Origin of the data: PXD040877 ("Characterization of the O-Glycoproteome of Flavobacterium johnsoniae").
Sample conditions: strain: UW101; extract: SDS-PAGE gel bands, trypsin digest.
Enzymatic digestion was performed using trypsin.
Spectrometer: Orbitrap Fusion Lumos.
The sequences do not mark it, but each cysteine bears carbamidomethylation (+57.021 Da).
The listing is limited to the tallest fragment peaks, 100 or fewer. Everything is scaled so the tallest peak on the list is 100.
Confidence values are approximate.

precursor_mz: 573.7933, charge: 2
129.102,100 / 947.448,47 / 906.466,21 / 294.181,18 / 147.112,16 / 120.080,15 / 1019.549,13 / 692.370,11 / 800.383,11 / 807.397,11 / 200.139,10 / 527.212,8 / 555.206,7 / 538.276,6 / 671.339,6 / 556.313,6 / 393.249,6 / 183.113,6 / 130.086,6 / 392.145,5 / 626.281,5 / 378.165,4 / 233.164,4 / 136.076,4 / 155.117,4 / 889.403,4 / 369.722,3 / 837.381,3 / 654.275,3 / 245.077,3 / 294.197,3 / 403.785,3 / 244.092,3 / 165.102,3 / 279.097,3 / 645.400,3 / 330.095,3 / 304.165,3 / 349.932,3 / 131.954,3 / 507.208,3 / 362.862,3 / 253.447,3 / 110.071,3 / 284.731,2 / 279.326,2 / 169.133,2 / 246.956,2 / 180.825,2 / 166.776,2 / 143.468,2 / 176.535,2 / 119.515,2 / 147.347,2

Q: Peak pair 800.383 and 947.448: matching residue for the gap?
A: Subtraction gives 147.065, which matches the residue mass of phenylalanine (F) (147.068).

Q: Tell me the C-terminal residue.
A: Lysine, K.

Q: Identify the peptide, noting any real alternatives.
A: AKFEDYVFK (99%)

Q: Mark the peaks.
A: 129.102 (y1-H2O), 947.448 (y7), 294.181 (y2), 147.112 (y1), 120.080 (imm. F), 800.383 (y6), 200.139 (b2), 555.206 (internal FEDY), 538.276 (y8²⁺), 671.339 (y5), 556.313 (y4), 393.249 (y3), 183.113 (b2-NH3), 130.086 (y1-NH3), 392.145 (internal FED), 378.165 (internal DYV), 136.076 (imm. Y), 507.208 (internal EDYV)
Looks chimeric with: KLVDFIQER/2 at m/z 574.32, with 692.370 (y5), 807.397 (y6), 906.466 (y7), 1019.549 (y8)